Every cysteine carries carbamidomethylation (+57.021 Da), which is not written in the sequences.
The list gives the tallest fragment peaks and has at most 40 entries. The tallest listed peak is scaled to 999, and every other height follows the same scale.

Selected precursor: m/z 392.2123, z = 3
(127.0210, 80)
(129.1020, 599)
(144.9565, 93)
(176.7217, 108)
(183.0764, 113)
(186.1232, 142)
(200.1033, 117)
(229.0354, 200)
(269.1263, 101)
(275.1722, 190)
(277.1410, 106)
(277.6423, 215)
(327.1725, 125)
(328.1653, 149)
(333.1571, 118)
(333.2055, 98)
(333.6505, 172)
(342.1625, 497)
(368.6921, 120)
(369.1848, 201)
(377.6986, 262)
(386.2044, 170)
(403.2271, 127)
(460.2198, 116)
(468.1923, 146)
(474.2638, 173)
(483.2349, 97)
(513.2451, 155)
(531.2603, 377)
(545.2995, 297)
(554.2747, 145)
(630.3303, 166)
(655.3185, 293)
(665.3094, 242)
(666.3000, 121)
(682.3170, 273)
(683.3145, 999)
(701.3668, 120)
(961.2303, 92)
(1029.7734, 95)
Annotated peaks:
275.17 → y3 +GKA
403.23 → y4 +Q
474.26 → y5 +A
545.30 → y6 +A
460.22 → b4
531.26 → b5 +A
630.33 → b6 +V
701.37 → b7 +A
513.25 → b5-H2O
377.70 → b8-H2O 2+
386.20 → precursor-H2O 3+
Proposed peptides:
1. KAMEAVAAQGKA, probability 99%
Elemental formula: C49H87N15O16S
Mass error: -2.1 ppm
Matched intensity: 27%
Cleavages seen: 6 of 11
Precursor neutral mass: 1173.615 Da
Residues whose order the peaks leave open: K1-E4, G10-A12

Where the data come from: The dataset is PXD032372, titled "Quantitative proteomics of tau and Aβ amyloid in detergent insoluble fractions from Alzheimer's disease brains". The biological material was derived from Homo sapiens. Sample details: material: frontal cortex; clinical group: Alzheimer's disease. The digesting enzyme was Lys-N. Which instrument and fragmentation? Orbitrap Eclipse and HCD.